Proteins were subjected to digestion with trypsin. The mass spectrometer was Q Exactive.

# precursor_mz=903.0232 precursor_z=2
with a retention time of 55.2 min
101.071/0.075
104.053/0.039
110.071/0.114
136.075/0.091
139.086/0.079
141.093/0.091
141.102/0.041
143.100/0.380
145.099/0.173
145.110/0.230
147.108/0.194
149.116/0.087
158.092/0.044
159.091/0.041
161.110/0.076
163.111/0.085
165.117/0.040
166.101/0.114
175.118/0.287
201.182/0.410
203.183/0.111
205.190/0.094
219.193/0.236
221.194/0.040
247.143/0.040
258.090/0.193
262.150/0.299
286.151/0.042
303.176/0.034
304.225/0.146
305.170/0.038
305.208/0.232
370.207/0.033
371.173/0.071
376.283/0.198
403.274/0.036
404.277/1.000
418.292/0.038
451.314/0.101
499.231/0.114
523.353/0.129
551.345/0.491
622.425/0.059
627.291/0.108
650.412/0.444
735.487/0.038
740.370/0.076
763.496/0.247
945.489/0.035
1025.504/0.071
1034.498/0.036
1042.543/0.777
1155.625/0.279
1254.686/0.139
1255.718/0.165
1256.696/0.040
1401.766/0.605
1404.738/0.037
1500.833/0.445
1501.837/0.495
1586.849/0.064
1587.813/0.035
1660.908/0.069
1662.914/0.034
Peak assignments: 175.118: y1, 303.176: y2, 945.489: y7, 1042.543: y8, 1155.625: y9, 1254.686: y10, 1401.766: y11, 404.277: b1, 551.345: b2, 650.412: b3, 763.496: b4, 158.092: y1-NH3, 286.151: y2-NH3, 1025.504: y8-NH3, 376.283: a1, 523.353: a2, 622.425: a3, 247.143: internal FV, 258.090: internal PC(cam), 370.207: internal IQQ, 371.173: internal LPC(cam), 499.231: internal PC(cam)IQ, 627.291: internal PC(cam)IQQ, 740.370: internal PC(cam)IQQI, 101.071: immonium Q
Match: (itraq8)-VFVLPC(cam)IQQIQR
Assignment confidence: very strong, 99%
Modified residues: an iTRAQ 8-plex tag on the N-terminus and carbamidomethylation on C6
Monoisotopic mass: 1804.0336 Da
Share of listed intensity explained: 52%
Bond coverage: 7 of 11
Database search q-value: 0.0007